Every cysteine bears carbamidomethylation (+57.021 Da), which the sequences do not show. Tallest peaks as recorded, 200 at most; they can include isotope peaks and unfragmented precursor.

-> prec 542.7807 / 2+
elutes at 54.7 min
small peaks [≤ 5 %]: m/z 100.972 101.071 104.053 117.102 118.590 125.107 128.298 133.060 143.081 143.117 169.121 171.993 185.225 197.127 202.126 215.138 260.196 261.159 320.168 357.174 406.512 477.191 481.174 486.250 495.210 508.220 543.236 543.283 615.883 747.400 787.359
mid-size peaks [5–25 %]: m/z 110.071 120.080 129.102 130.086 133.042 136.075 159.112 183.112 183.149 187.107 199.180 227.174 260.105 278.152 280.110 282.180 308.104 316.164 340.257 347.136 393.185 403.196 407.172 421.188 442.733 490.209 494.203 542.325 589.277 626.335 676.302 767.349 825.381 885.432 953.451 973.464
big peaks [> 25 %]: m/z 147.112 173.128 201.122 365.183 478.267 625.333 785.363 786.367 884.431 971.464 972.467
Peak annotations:
mz,ion
104.053,imm(M)
120.080,imm(F)
129.102,y1-H2O
130.086,y1-NH3
133.042,imm(C(cam))
147.112,y1
159.112,int. SV-CO
173.128,a2
183.112,b2-H2O
187.107,int. SV
201.122,b2
202.126,b2 isotope
260.105,int. VC
261.159,int. FL
278.152,y2
280.110,int. CF-CO
282.180,b3-H2O
308.104,int. CF
347.136,int. SVC
365.183,y3
393.185,y6++
407.172,int. VCF
421.188,int. CFL
478.267,y4
494.203,int. SVCF
495.210,int. SVCF isotope
508.220,int. CFLS
589.277,b5-H2O
625.333,y5
626.335,y5 isotope
767.349,y6-H2O
785.363,y6
786.367,y6 isotope
884.431,y7
885.432,y7 isotope
953.451,y8-H2O
971.464,y8
972.467,y8 isotope
973.464,y8 2nd isotope
Best candidate: ISVCFLSMK
Reliability: confident
Not ruled out: nothing close
PTMs: only the fixed ones
Elemental formula: C48H81N11O13S2
Error: +1.1 ppm
Explained intensity: 80%
Backbone bonds with an ion: 8 of 8
Neutral mass: 1083.547 Da
Residues whose order the peaks leave open: none

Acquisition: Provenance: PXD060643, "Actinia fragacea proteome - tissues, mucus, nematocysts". Species sampled: Actinia fragacea. Digestion was done with trypsin. These spectra were measured on Q Exactive HF.